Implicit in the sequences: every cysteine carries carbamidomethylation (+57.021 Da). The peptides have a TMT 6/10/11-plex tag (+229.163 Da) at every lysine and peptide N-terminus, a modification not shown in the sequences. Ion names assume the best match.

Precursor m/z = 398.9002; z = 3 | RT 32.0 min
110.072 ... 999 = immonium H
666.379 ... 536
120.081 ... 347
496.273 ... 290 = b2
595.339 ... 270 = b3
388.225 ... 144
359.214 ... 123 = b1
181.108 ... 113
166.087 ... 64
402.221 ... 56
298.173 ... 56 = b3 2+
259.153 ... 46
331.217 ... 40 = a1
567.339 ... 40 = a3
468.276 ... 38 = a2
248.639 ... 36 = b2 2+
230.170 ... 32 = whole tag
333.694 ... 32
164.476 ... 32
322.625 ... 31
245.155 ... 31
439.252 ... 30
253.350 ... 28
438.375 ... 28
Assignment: EHVQSRPL 50%; else none of these 50%
Neutral mass: 1193.679 Da

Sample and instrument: The origin of the sample is Homo sapiens. The sample: run type: fraction series; material: synovial tissue; mixed groups: rheumatoid arthritis pools and osteoarthritis pools; extract: high pH reversed-phase peptide fraction. Cleavage enzyme: trypsin. Precursors were fragmented using HCD; instrument: Q Exactive.